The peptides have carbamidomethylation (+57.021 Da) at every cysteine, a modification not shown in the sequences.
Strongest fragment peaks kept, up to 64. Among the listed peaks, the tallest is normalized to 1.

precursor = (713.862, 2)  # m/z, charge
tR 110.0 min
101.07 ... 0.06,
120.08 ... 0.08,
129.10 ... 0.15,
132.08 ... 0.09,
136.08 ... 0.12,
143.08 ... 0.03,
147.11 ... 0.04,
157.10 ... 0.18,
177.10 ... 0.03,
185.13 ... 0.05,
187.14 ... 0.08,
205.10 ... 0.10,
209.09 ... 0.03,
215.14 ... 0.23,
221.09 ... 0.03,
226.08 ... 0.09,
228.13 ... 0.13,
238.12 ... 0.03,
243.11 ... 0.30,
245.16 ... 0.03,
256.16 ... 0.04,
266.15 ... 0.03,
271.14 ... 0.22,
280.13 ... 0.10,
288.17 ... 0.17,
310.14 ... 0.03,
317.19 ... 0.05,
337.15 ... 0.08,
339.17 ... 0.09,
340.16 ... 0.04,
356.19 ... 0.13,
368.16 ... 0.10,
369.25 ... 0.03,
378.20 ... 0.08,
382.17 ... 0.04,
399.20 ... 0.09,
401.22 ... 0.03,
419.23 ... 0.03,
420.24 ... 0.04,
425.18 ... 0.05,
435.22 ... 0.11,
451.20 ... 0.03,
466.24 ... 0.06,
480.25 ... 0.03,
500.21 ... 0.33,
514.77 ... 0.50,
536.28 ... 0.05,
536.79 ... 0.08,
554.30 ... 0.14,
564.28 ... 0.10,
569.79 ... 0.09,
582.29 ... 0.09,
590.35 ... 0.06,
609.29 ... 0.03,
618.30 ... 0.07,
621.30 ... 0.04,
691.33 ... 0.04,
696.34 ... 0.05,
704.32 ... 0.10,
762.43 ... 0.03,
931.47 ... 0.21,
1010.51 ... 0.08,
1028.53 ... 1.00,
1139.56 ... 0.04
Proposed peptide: (carb)-LNQPPEDGISSVK, 99%
Mods: carbamylation on the N-terminus; Calculated mass: 1425.7100 Da; Protein: Mitotic checkpoint protein BUB3 (BUB3, O43684); Measured neutral mass: 1425.709 Da; Order taken from the database: P5-D7, G8-I9, S10-V12
Ion assignments: 101.07 [imm Q], 129.10 [a1+], 147.11 [y1+], 157.10 [b1+], 243.11 [NQ internal], 271.14 [b2+], 340.16 [NQP internal], 382.17 [b3-NH3+], 399.20 [b3+], 420.24 [y4+], 466.24 [y9++], 514.77 [y10++], 569.79 [y11-H2O++], 590.35 [y6+], 609.29 [PPEDGI internal], 931.47 [y9+], 1010.51 [y10-H2O+], 1028.53 [y10+], 1139.56 [y11-NH3+]

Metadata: Organism: Homo sapiens. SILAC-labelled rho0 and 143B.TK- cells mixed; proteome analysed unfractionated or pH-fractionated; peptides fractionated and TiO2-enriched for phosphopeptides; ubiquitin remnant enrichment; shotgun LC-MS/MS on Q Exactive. Sample conditions: material: cells; strain: 143B.TK- and its rho0 derivative (mixed); method: SILAC labelling, Q Exactive; silac mix: rho0 cells versus parental 143B.TK- cells. The protein sample was treated with trypsin for digestion. Fragmentation used: HCD.